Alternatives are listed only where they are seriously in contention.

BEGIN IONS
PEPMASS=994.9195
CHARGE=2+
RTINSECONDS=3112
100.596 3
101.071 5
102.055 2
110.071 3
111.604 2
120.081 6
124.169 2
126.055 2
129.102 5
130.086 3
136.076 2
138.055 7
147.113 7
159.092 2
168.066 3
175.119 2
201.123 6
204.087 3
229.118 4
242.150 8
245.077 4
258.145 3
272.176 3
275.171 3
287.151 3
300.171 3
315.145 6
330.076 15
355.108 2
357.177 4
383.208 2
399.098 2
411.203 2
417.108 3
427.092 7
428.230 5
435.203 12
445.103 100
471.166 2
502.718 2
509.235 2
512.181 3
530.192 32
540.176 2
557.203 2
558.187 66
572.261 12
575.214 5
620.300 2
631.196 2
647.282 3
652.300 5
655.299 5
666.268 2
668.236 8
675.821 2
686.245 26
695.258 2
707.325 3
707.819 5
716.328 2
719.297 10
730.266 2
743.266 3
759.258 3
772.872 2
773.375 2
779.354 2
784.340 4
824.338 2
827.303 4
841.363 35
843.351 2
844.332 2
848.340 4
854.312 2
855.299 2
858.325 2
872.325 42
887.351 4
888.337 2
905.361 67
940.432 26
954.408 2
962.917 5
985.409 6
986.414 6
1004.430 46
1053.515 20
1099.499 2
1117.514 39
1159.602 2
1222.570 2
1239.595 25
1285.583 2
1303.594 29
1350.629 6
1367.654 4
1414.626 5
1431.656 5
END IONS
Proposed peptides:
* C(+39.99)GEDLQWLVGEM(+15.99)HC(+57.02)QK | 0.70
* something else | 0.30
Assigned peaks: 445.10 -> b4; 905.36 -> y7; 558.19 -> b5; 1004.43 -> y8; 872.33 -> b7; 1117.51 -> y9; 841.36 -> y7-CH4SO; 530.19 -> a5; 1303.59 -> y10; 686.25 -> b6; 940.43 -> y8-CH4SO; 1239.60 -> y10-CH4SO; 1053.52 -> y9-CH4SO; 330.08 -> b3; 572.26 -> y4; 435.20 -> y3; 719.30 -> y5; 668.24 -> b6-H2O; 242.15 -> LQ internal; 427.09 -> b4-H2O; 147.11 -> y1; 986.41 -> precursor-NH3 2+; 315.15 -> QW internal; 985.41 -> b8; 201.12 -> DL-CO internal; 655.30 -> y5-CH4SO; 428.23 -> LQW internal; 707.82 -> y11-NH3 2+; 1431.66 -> y11; 129.10 -> y1-H2O; 1414.63 -> y11-NH3; 101.07 -> imm Q; 962.92 -> precursor-CH4SO 2+; 652.30 -> y10 2+; 848.34 -> y6; 245.08 -> ED internal; 357.18 -> DLQ internal; 1367.65 -> y11-CH4SO; 887.35 -> y7-H2O; 229.12 -> DL internal; 784.34 -> y6-CH4SO; 287.15 -> QW-CO internal; 110.07 -> imm H; 417.11 -> a4; 272.18 -> WL-CO internal; 300.17 -> WL internal; 130.09 -> y1-NH3; 275.17 -> y2; 258.15 -> y2-NH3; 707.33 -> y11-H2O 2+; 1285.58 -> y10-H2O; 159.09 -> imm W; 102.06 -> imm E; 471.17 -> GEM(+15.99)H internal; 854.31 -> b7-H2O; 773.38 -> y12 2+ iso1; 888.34 -> y7-NH3; 855.30 -> b7-NH3; 1099.50 -> y9-H2O; 772.87 -> y12 2+; 502.72 -> y8 2+; 844.33 -> a7; 716.33 -> y11 2+; 540.18 -> b5-H2O; 620.30 -> y10-CH4SO 2+

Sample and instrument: The material is from Mus musculus. The sample: material: blood plasma. The sample was digested using trypsin. Fragmented by HCD.